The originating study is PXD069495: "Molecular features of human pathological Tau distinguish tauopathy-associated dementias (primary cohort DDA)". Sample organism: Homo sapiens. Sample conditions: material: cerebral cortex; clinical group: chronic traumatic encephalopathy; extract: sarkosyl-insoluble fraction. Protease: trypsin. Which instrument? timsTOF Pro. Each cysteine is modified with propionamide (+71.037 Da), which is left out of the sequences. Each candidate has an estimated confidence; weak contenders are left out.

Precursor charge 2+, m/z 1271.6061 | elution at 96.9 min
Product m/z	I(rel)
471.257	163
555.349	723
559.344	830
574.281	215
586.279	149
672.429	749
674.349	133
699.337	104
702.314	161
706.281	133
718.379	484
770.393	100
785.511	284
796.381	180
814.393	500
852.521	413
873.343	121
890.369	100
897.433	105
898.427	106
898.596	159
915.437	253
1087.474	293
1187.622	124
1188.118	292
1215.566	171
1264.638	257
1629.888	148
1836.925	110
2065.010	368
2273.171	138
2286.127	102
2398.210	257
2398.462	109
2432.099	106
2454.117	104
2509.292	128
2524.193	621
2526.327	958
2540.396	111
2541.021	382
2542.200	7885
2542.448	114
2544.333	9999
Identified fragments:
  718.379 y6
  1836.925 y17
  2065.010 y19 +PM
  706.281 b6
  890.369 b8 +PS
  873.343 b8-17
  2542.200 parent
Putative IDs:
#1 QFDSPMPSPFQGGSFTLPLDVM(+15.99)K [60%]